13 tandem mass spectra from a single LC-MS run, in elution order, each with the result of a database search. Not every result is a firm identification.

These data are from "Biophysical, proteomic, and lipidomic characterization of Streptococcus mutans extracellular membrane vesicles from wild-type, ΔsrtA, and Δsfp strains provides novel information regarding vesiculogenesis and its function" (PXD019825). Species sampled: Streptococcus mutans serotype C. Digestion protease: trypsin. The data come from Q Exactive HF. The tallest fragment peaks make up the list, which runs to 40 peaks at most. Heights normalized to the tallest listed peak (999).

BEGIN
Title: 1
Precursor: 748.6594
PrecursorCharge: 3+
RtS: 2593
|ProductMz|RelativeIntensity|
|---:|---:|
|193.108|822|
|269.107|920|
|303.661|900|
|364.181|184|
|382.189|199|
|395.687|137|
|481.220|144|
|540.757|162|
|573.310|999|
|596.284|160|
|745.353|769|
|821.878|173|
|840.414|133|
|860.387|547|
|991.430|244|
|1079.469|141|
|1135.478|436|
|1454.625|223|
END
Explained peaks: 269.107: b2+, 364.181: b3-H2O+, 382.189: b3+, 395.687: b7++, 481.220: b9++, 573.310: y6+, 596.284: b5+, 745.353: y8+, 860.387: y9+, 991.430: y10+, 1135.478: y12+
Match: HMLVDGHGNFGSMDGDGAAAQR via the M+1 peak
Estimated confidence: 0.85
Other possibilities: -
Bond coverage: 10 of 21

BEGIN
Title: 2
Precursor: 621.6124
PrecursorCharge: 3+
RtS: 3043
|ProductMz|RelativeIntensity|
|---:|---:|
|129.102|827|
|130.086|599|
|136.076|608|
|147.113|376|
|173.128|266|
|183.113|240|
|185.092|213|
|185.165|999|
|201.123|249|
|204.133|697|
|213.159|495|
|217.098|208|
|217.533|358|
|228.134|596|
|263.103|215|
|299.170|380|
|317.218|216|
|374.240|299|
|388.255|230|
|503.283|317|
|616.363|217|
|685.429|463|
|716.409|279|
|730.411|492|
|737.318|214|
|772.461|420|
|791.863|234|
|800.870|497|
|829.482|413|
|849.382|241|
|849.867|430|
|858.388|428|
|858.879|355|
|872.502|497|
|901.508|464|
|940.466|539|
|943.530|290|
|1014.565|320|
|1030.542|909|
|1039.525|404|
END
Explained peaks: 129.102: y1-H2O+, 130.086: y1-NH3+, 147.113: y1+, 204.133: y2+, 263.103: b2+, 791.863: y15-H2O++, 800.870: y15++, 849.382: y16-H2O++, 849.867: b16-H2O++, 858.388: y16++, 858.879: b16++
Match: FDGNVEVKEGGFEVNGK with a calcium ion in place of two protons (+37.947 Da) (unlocalised)
Estimated confidence: 0.40
Other possibilities: -

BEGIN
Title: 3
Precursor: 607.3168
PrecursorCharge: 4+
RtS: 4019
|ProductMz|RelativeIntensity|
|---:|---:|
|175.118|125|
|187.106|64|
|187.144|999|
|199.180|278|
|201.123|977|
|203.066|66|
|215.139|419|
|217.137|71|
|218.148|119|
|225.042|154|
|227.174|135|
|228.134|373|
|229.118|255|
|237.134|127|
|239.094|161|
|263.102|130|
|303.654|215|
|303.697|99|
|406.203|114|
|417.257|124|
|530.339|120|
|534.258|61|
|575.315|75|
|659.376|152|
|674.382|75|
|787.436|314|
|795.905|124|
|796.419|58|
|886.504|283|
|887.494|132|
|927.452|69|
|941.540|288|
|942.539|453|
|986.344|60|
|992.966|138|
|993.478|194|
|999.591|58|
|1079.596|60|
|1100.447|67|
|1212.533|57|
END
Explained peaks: 175.118: y1+, 187.144: a2+, 215.139: b2+, 417.257: y3+, 530.339: y4+, 659.376: b6+, 787.436: y6+, 886.504: y7+, 927.452: y16++, 992.966: y17++, 999.591: y8+
Match: TLIIMSDSHGDQQIVQEIKNR via the M+1 peak
Estimated confidence: 0.98
Other possibilities: -
Bond coverage: 10 of 20

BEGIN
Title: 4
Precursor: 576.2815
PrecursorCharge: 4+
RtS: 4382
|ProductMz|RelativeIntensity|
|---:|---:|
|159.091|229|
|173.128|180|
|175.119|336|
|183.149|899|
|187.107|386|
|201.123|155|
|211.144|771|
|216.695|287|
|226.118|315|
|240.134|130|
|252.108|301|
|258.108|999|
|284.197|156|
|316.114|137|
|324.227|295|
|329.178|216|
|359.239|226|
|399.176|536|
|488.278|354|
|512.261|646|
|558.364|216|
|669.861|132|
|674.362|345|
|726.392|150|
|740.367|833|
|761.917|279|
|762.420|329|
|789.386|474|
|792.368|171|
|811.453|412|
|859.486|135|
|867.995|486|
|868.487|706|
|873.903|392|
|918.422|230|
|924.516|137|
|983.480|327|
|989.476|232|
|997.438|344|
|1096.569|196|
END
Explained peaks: -
Match: unidentified

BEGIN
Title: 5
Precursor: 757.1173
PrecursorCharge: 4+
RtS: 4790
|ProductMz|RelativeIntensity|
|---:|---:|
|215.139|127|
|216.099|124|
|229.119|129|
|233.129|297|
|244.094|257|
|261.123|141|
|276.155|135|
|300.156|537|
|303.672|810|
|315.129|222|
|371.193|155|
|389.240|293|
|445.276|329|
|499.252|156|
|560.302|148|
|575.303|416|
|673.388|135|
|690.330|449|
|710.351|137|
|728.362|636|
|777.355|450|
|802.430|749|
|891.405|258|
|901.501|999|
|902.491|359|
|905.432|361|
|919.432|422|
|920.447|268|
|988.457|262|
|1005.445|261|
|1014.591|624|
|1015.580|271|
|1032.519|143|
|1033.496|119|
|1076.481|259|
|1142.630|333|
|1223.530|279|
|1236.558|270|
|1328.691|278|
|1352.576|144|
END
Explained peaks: 276.155: y2+, 300.156: int. ADL, 389.240: y3+, 575.303: y5+, 690.330: y6+, 710.351: b6-H2O+, 728.362: b6+, 777.355: y7+, 891.405: y8+, 1005.445: y9+, 1076.481: y10+
Match: AYKTTYPYTNEVLKEFANNSDADLEK via the M+1 peak
Estimated confidence: 0.85
Other possibilities: AYKTTYPYTN[Deamidated]EVLKEFANNSDADLEK, probability 0.05
A deamidated peptide is hard to tell from a heavier isotope of the unmodified one.
Bond coverage: 9 of 25

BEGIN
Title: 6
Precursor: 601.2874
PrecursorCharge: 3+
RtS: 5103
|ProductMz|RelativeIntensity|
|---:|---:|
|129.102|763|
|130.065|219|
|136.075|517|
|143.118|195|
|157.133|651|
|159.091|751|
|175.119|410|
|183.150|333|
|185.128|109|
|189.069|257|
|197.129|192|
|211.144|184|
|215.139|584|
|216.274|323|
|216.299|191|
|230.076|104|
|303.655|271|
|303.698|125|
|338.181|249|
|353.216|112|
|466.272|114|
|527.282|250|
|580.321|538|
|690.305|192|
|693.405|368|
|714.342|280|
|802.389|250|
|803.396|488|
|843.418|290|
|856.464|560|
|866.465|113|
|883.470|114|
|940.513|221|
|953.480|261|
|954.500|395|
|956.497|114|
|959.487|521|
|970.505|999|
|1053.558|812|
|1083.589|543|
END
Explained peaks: 136.075: Y immonium, 159.091: W immonium, 175.119: y1+, 189.069: b2+, 338.181: y2+, 466.272: y3+, 580.321: y4+, 693.405: y5+, 856.464: y6+, 953.480: y7-NH3+, 970.505: y7+, 1083.589: y8+
Match: MGNDNWLNYLNKYR via the M+1 peak
Estimated confidence: 0.95
Other possibilities: -
Bond coverage: 9 of 13

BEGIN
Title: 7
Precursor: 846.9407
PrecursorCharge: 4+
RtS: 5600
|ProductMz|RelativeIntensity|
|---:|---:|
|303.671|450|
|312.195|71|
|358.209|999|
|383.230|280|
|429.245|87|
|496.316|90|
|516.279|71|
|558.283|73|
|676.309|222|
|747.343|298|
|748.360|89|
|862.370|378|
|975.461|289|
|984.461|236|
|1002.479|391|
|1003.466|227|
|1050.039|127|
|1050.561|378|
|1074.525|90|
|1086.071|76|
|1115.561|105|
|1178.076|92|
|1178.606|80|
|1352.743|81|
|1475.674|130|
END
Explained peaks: 358.209: y4+, 383.230: int. APTL, 429.245: y5+, 496.316: int. PTLAI, 516.279: y6+, 676.309: y7+, 747.343: y8+, 862.370: y9+, 975.461: y10+, 984.461: b9-H2O+, 1002.479: b9+, 1050.039: y21++, 1074.525: y11+, 1115.561: b10+, 1475.674: y15+
Match: ITIQDESSQLVAPTLAIKGNETVLDAC[Carbamidomethyl]SAPGGK via the M+1 peak
Estimated confidence: 0.90
Other possibilities: -
Bond coverage: 12 of 32

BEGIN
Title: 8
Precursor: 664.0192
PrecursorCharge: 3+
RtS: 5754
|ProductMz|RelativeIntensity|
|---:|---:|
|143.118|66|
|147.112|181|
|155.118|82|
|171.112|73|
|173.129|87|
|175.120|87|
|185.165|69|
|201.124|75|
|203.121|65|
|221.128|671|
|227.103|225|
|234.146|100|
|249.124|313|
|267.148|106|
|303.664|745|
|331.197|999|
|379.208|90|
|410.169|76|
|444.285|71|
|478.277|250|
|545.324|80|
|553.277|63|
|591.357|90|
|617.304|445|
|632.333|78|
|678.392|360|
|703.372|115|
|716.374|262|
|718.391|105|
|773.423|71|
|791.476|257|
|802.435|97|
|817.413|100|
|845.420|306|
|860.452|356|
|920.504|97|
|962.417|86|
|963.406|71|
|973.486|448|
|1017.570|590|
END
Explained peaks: 175.120: y1+, 379.208: y3+, 478.277: y4+, 591.357: y5+, 617.304: b5+, 678.392: y6+, 716.374: b6+, 791.476: y7+, 845.420: b7+, 920.504: y8+, 973.486: b8+, 1017.570: y9+
Match: TRLMDVEQPELSIVFGR
Estimated confidence: 0.99
Other possibilities: -
Error: +0.2 ppm
Bond coverage: 11 of 16

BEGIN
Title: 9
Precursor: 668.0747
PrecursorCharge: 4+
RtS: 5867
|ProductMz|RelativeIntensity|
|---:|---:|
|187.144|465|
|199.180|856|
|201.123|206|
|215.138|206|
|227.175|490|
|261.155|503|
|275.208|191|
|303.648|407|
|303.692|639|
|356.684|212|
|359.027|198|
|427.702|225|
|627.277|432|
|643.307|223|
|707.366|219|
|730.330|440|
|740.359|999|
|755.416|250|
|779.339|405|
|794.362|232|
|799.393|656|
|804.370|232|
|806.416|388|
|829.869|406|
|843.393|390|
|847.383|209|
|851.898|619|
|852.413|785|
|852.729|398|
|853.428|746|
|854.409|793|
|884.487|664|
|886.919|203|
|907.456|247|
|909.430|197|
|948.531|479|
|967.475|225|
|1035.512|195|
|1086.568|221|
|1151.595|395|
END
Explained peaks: 261.155: y2+, 740.359: b6+, 799.393: y6+, 829.869: b14++, 843.393: y14-NH3++, 851.898: y14++, 852.729: y21+++, 853.428: b7+, 967.475: b8+
Match: LPERDEINPEINEALVVEFYNK, carrying a calcium ion in place of two protons (+37.947 Da) at an undetermined site
Estimated confidence: 0.40
Other possibilities: -

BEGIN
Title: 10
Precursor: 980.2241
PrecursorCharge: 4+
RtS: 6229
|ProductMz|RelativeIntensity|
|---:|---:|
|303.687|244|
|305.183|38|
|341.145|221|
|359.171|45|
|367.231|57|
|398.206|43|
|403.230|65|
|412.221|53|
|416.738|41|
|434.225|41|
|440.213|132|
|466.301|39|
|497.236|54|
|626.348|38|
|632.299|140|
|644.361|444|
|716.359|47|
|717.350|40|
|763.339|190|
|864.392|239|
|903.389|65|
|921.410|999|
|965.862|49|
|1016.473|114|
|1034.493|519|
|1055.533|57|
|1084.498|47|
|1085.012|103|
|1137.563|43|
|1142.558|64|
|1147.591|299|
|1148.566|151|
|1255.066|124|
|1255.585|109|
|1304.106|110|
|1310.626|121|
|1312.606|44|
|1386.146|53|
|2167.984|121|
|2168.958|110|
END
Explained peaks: 341.145: int. PEN, 398.206: b5-H2O+, 403.230: y3+, 440.213: int. PENV, 632.299: y5+, 716.359: int. PENVYI, 763.339: y6+, 864.392: y7+, 903.389: y8-H2O+, 921.410: y8+, 1016.473: y9-H2O+, 1034.493: y9+, 1142.558: b11+, 1310.626: y11+
Match: GAVSTQYANLHETDEKFYIPENVYIIGTMNDIDR via the M+1 peak
Estimated confidence: 0.35
Other possibilities: GAVSTQYAN[Deamidated]LHETDEKFYIPENVYIIGTMNDIDR, probability 0.30; GAVSTQYANLHETDEKFYIPEN[Deamidated]VYIIGTMNDIDR, probability 0.15; GAVSTQ[Deamidated]YANLHETDEKFYIPENVYIIGTMNDIDR, probability 0.10
A deamidated peptide is hard to tell from a heavier isotope of the unmodified one.

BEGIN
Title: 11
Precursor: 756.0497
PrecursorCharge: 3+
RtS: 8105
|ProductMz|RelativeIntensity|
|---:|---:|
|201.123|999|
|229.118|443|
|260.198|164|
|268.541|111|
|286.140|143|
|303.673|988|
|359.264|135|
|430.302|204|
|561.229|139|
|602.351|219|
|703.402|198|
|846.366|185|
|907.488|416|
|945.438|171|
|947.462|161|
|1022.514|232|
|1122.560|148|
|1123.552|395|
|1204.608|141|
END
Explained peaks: 201.123: a2+, 229.118: b2+, 260.198: y2+, 286.140: int. VAD, 359.264: y3+, 430.302: y4+, 561.229: b5+, 602.351: y6+, 703.402: y7+, 846.366: b8+, 907.488: y9+, 945.438: b9+, 1022.514: y10+, 1123.552: y11+, 1204.608: y12-H2O+
Match: DLMNSVADVVVTDGFTGN[Deamidated]AVLK
Estimated confidence: 0.98
Other possibilities: -
Error: +3.3 ppm
Bond coverage: 12 of 21

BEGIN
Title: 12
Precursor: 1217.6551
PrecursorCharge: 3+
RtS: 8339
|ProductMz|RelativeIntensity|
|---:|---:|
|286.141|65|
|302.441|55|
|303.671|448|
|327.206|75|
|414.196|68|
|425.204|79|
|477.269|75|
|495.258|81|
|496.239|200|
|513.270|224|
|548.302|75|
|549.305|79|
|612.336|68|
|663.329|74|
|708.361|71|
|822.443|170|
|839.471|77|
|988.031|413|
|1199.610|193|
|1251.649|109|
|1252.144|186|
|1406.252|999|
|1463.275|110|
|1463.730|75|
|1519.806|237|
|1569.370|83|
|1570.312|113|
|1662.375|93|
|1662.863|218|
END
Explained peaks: 286.141: int. VDA, 327.206: b3+, 425.204: b4-NH3+, 495.258: b5-H2O+, 496.239: b5-NH3+, 513.270: b5+, 549.305: y11-NH3++, 612.336: b6+, 708.361: b7-H2O+, 822.443: b8-NH3+, 839.471: b8+, 988.031: y20++, 1251.649: y27++, 1252.144: y27++ isotope, 1406.252: y30++, 1519.806: y32++, 1569.370: y33++, 1662.375: y35++, 1662.863: y35++ isotope
Match: QVVDAVNIPVIGAGGVADGRGAAAVFMLGAEAIQVGTR via the M+1 peak
Estimated confidence: 0.60
Other possibilities: -

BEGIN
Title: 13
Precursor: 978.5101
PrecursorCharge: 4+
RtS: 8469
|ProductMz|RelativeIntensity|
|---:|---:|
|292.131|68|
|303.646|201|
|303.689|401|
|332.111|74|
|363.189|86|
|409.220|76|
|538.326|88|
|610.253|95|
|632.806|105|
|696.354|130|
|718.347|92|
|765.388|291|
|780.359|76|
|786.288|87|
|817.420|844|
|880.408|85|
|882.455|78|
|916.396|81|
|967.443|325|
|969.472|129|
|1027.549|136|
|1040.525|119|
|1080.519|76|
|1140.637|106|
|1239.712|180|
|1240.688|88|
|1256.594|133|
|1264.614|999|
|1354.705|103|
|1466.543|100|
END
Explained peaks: 409.220: y3+, 632.806: y11++, 718.347: b6+, 765.388: y6+, 817.420: b7+, 880.408: y7+, 882.455: y31++++, 967.443: y8+, 1027.549: b9+, 1080.519: y9+, 1140.637: b10+, 1239.712: b11+, 1264.614: y11+
Match: VRD[Methyl]FDAVPLLVDIFDQGKLVYTQPSLSDIQDYAR
Estimated confidence: 0.15
Other possibilities: VRDFD[Methyl]AVPLLVDIFDQGKLVYTQPSLSDIQDYAR, probability 0.15; VR[Methyl]DFDAVPLLVDIFDQGKLVYTQPSLSDIQDYAR, probability 0.05
These differ only in where the modification sits.